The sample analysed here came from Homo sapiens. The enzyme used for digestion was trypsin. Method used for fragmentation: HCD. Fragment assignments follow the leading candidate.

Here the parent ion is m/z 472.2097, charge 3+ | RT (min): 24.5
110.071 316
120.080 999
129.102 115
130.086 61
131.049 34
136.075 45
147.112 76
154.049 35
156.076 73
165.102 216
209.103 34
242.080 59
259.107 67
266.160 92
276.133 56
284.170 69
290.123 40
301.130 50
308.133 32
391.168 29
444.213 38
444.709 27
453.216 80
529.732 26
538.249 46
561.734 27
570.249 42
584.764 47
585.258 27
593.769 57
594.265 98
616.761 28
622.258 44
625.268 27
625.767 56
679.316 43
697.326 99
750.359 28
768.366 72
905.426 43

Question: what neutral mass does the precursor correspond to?
First m/z − 1.00728, then × 3: 1413.607 Da.

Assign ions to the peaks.
110.07: imm(H); 120.08: imm(F); 129.10: y1-18; 130.09: y1-17; 136.08: imm(Y); 147.11: y1; 209.10: HA internal; 259.11: b2-17; 266.16: y2-18; 276.13: b2; 284.17: y2; 301.13: YH internal; 444.21: y7-18^2; 453.22: y7^2; 538.25: y9-64^2; 561.73: y9-17^2; 570.25: y9^2; 625.27: y10-18^2; 679.32: y5-18; 697.33: y5; 750.36: y6-18; 768.37: y6; 905.43: y7

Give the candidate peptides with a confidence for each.
#1 FQSM(+15.99)HASYYHK [99%]

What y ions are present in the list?
y1, y2, y5, y6, y7 and y9.